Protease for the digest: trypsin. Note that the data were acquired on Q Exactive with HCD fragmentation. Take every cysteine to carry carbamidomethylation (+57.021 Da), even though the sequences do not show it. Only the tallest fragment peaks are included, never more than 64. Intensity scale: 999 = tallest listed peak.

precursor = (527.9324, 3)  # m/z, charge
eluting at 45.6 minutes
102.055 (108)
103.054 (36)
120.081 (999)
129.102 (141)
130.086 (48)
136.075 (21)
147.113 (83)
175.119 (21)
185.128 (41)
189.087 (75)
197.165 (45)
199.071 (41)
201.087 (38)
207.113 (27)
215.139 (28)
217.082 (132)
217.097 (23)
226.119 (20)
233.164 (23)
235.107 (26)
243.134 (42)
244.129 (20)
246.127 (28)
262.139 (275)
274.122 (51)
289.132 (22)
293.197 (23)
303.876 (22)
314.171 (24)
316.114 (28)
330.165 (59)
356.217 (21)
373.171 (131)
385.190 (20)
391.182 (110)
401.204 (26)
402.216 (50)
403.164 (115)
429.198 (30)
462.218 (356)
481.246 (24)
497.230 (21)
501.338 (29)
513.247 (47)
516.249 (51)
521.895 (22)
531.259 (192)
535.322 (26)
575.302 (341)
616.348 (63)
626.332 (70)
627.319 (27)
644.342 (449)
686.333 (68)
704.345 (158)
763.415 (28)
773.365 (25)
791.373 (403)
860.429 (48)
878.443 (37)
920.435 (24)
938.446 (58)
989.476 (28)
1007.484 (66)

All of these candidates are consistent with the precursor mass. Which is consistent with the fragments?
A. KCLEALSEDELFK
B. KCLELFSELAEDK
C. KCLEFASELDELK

Option B: KCLELFSELAEDK. Matched b and y ions: 4 for A, 14 for B and 4 for C.

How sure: almost certain, 99%
Peak labels:
102.055 imm. E
120.081 imm. F
129.102 y1-H2O
130.086 y1-NH3
147.113 y1
185.128 int LA
189.087 int SE-CO
199.071 int SE-H2O
201.087 int AE
207.113 int FS-CO
215.139 int LE-CO
217.082 int SE
217.097 int FS-H2O
235.107 int FS
243.134 int LE
244.129 y2-H2O
246.127 int CL-CO
262.139 y2
274.122 int CL
289.132 b2
314.171 int ELA
316.114 int AED
330.165 int SEL
356.217 int LEL
373.171 y3-H2O
385.190 b3-NH3
391.182 y3
401.204 int SELA
402.216 b3
403.164 int CLE
429.198 int LAED
462.218 y4
513.247 b4-H2O
516.249 int CLEL
531.259 b4
575.302 y5
616.348 a5
626.332 b5-H2O
627.319 b5-NH3
644.342 b5
686.333 y6-H2O
704.345 y6
773.365 y7-H2O
791.373 y7
860.429 b7-H2O
878.443 b7
920.435 y8-H2O
938.446 y8
989.476 b8-H2O
1007.484 b8